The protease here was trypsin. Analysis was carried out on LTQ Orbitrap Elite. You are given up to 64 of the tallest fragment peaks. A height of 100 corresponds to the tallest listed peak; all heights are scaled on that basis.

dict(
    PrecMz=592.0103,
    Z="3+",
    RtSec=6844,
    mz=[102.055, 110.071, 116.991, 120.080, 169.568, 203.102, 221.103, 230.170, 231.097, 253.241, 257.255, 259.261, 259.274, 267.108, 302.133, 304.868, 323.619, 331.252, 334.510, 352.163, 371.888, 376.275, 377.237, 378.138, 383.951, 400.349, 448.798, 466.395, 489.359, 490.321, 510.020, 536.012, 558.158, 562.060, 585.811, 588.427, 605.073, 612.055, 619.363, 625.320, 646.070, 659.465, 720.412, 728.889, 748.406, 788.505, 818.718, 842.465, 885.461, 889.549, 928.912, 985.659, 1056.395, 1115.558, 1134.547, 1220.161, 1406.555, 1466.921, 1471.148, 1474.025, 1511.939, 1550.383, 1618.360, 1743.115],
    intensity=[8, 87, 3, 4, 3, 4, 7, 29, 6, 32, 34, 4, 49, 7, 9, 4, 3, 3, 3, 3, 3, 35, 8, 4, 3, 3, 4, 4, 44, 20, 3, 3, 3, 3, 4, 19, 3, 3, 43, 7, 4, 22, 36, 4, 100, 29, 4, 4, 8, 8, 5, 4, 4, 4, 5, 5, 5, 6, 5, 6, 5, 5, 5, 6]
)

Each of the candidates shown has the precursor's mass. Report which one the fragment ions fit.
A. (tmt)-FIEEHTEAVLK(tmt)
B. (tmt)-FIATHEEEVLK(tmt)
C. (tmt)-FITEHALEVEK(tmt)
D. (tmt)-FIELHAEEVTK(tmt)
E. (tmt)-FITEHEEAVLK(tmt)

Pick A, (tmt)-FIEEHTEAVLK(tmt).

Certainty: very strong
Matched peaks:
102.055: E immonium
110.071: H immonium
120.080: F immonium
203.102: internal TE-CO
230.170: cleaved tag
231.097: internal TE
267.108: internal EH
302.133: internal TEA
376.275: y1
377.237: b1
489.359: y2
490.321: b2
588.427: y3
619.363: b3
659.465: y4
720.412: a4
748.406: b4
788.505: y5
885.461: b5
889.549: y6
1115.558: b7